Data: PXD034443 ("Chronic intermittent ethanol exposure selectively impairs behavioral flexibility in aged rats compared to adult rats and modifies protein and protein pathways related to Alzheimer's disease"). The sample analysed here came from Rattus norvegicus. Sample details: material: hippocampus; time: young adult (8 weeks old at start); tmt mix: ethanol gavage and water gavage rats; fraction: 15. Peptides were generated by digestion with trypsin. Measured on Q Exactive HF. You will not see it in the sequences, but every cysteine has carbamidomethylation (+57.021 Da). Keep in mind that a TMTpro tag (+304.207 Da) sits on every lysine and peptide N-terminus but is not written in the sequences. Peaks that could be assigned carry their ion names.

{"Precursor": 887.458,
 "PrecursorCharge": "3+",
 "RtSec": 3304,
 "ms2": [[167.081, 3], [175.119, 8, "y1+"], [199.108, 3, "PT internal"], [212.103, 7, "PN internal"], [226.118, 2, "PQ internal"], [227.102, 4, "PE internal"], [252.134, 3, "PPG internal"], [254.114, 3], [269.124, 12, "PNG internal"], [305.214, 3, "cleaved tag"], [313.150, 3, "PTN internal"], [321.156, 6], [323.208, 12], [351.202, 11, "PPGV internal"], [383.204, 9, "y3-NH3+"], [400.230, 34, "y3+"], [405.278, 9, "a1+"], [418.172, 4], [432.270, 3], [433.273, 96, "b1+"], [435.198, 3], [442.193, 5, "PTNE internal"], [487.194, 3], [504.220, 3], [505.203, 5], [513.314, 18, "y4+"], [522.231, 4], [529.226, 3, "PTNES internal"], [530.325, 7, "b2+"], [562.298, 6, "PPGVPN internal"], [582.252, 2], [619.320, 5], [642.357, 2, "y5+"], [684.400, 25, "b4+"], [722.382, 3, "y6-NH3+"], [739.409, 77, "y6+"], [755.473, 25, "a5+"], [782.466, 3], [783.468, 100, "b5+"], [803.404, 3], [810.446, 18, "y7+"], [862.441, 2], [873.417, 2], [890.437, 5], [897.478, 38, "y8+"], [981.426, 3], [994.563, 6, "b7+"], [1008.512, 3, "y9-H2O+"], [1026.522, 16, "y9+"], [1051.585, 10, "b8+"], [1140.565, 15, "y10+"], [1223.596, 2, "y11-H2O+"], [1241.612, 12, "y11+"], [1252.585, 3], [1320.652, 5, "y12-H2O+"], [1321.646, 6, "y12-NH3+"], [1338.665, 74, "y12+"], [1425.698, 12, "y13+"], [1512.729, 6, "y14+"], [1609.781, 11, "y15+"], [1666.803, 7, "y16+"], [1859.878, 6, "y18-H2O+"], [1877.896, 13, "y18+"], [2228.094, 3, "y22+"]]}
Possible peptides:
1. QPPGVPNGPSSPTNESAPELPQR | near certain
Formula: C108[13C]7H183N31[15N]2O39
Cleavages seen: 19 of 22